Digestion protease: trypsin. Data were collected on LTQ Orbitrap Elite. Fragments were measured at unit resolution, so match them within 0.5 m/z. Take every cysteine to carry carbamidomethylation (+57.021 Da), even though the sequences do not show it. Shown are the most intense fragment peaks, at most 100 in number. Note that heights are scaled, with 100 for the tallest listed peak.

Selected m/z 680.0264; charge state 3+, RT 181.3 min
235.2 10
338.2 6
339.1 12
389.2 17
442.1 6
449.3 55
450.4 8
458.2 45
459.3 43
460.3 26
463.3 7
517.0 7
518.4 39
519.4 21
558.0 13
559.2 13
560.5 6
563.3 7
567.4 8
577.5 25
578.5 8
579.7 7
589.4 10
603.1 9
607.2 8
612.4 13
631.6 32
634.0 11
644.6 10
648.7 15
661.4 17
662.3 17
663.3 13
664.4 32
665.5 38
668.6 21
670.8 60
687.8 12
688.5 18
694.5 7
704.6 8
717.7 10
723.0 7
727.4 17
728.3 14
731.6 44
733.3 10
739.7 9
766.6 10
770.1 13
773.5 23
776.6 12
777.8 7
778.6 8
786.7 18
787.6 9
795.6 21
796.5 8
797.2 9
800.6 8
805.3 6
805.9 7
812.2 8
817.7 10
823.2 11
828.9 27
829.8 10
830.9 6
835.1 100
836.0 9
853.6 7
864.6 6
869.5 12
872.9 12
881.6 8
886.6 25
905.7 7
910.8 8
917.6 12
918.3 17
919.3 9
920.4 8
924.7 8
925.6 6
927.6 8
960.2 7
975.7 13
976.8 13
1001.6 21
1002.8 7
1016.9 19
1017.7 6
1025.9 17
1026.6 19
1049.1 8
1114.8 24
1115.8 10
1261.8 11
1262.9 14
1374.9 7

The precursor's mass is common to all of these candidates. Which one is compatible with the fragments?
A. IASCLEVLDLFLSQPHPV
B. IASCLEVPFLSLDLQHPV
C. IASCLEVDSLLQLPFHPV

A. b and y ions matched in the spectrum: 14 for A, 3 for B and 3 for C.

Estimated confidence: very strong
Assigned peaks: y4 at 449.3, y4 iso1 at 450.4, b10^2 at 558.0, y5 at 577.5, y5 iso1 at 578.5, b11^2 at 631.6, y6 at 664.4, b12^2 at 687.8, b13^2 at 731.6, b7 at 773.5, b14-18^2 at 786.7, b15-18^2 at 835.1, b8 at 886.6, y8 at 924.7, y16^2 at 927.6, b9 at 1001.6, b9 iso1 at 1002.8, b10 at 1114.8, b10 iso1 at 1115.8, b11 at 1261.8, b12 at 1374.9